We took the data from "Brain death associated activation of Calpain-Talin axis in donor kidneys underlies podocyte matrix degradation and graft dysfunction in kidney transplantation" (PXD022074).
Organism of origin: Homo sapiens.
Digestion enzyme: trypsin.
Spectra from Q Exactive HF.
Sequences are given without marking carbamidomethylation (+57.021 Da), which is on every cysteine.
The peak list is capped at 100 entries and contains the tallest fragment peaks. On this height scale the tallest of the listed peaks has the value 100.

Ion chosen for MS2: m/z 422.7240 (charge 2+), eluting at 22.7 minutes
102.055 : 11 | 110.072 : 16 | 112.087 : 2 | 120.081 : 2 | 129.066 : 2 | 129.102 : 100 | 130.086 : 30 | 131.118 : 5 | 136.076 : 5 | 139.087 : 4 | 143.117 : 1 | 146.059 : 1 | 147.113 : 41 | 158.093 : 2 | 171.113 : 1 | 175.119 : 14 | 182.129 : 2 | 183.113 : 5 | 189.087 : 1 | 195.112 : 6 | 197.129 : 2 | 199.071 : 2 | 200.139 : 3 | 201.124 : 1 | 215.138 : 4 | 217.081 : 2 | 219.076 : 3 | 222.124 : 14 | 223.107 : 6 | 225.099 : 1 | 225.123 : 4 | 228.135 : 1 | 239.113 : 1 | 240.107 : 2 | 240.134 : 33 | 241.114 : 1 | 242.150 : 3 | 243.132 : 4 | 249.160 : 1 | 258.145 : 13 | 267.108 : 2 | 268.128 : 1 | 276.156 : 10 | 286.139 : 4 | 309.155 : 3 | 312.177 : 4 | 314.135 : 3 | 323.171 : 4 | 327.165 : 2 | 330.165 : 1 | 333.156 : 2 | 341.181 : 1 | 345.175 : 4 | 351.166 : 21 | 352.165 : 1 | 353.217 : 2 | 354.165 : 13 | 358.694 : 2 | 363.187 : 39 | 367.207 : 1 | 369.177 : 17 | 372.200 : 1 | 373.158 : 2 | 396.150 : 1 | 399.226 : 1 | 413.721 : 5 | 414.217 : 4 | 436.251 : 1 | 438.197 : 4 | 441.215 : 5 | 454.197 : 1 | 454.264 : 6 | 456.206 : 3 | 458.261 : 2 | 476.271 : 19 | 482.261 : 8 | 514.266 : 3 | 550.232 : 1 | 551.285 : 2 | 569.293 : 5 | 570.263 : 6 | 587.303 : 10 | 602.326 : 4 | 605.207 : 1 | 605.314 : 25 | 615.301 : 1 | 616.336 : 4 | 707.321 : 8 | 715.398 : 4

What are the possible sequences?
(-17.03)-QKELSEK (99%)

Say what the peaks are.
129.102 is y1-18, 147.113 is y1, 363.187 is y3, 240.134 is b2, 130.086 is y1-17, 605.314 is y5, 351.166 is b3-18, 476.271 is y4, 369.177 is b3, 222.124 is b2-18, 258.145 is y2-18, 102.055 is imm E, 276.156 is y2, 587.303 is y5-18, 482.261 is b4, 223.107 is b2-17, 454.264 is a4, 183.113 is internal-LS-18, 413.721 is precursor-18^2+, 569.293 is b5, 345.175 is y3-18, 243.132 is internal-EL, 225.123 is internal-EL-18, 715.398 is y6-18, 215.138 is internal-EL-28, 217.081 is internal-SE, 551.285 is b5-18, 199.071 is internal-SE-18, 458.261 is y4-18, 358.694 is y6-17^2+, 367.207 is y6^2+, 189.087 is internal-SE-28, 341.181 is a3, 330.165 is internal-ELS, 201.124 is internal-LS

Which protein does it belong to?
Poly [ADP-ribose] polymerase 2 (PARP2, Q9UGN5), residues 324 to 330; it is shared, with other genes numbering 1.